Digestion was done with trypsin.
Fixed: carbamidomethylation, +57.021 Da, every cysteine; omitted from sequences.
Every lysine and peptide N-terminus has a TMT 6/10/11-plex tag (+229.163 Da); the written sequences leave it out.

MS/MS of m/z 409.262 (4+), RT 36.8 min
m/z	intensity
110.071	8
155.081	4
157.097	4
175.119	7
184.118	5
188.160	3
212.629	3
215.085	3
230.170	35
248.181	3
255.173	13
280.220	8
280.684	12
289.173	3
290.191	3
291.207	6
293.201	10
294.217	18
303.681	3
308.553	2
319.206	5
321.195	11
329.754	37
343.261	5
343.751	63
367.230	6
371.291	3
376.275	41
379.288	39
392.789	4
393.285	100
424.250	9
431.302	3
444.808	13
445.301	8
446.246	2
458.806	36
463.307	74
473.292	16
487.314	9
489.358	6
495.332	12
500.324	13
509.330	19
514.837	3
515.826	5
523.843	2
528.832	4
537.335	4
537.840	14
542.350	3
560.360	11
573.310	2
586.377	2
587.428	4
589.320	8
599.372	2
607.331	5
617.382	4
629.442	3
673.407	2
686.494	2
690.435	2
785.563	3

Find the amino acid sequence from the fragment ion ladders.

The precursor has m/z 409.262 and charge 4+, which gives a neutral mass of 1633.019 Da.

y series read C-terminus first; origin at water plus a proton (19.018):
y1 376.275: +357.257 = K(+229.16)
y2 463.307: +87.032 = S
y3 560.360: +97.053 = P
y4 617.382: +57.022 = G
What remains between the final y ion and the whole peptide (MH+)? 1016.64 = a gap (residues unknown)

b series, reading in from the N-terminus, initial value a proton (1.007):
b1 587.428: +586.421 = K(+229.16) with the terminal +229.16
b2 686.494: +99.066 = V
b3 785.563: +99.069 = V

b 785.563 plus y 617.382 differs from the neutral mass plus two protons by 232.09 = a gap that fits M + T (order open)

Reading, N- to C-terminus: KVV[gap 232.09]GPSK (unresolved stretches are given as masses).

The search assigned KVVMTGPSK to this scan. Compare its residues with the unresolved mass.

232.09 = MT (calculated 232.088)
The whole peptide comes to 1633.021 Da, against 1633.019 measured.

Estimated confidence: 0.99
Assignments:
155.081  int. GP
230.170  cleaved tag
280.684  y3(2+)
294.217  b1(2+)
343.751  b2(2+)
376.275  y1
393.285  b3(2+)
445.301  y2-H2O
458.806  b4(2+)
463.307  y2
500.324  b5-H2O(2+)
509.330  b5(2+)
528.832  b6-H2O(2+)
537.840  b6(2+)
542.350  y3-H2O
560.360  y3
587.428  b1
599.372  y4-H2O
617.382  y4
686.494  b2
785.563  b3